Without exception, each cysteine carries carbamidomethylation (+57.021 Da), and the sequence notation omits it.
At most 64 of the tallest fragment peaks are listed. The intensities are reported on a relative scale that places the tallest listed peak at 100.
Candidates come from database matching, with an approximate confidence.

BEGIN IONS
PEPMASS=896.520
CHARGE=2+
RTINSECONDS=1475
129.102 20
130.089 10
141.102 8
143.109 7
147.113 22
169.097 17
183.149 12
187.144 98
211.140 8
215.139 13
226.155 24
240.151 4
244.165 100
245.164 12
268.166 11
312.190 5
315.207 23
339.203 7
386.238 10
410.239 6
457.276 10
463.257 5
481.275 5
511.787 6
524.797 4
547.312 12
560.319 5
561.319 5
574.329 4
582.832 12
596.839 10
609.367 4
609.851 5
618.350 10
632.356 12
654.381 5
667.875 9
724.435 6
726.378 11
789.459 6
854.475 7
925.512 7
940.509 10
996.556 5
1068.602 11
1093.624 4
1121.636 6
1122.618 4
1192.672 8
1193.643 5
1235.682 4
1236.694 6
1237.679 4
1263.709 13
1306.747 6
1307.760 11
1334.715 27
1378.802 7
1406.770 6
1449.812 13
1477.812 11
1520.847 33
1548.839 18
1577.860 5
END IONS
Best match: TIPITREEKPAVAAAPK
Match confidence: near certain, 99%
Modifications: none | Share of listed intensity explained: 53% | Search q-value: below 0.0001 | Protein: Alpha-crystallin B chain (Cryab, P23927) | Protein's organism: Mus musculus | Precursor neutral mass: 1791.025 Da | Residues whose order the peaks leave open: T1-I2, I4-E8, P10-A11
Interpreted peaks: 129.102 y1-H2O, 130.089 y1-NH3, 141.102 int PA-CO, 147.113 y1, 169.097 int PA, 187.144 a2, 215.139 b2, 226.155 y2-H2O, 244.165 y2, 268.166 int PAV, 312.190 b3, 339.203 int PAVA, 386.238 y4, 410.239 int PAVAA, 457.276 y5, 481.275 int PAVAAA, 574.329 b10-H2O++, 724.435 y8, 726.378 int PITREE, 789.459 y15++, 940.509 b8, 1068.602 b9, 1236.694 b11

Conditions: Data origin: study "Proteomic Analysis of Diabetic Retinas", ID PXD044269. The sample was taken from Mus musculus. The enzyme used for digestion was trypsin. Instrument of acquisition: LTQ Orbitrap Velos.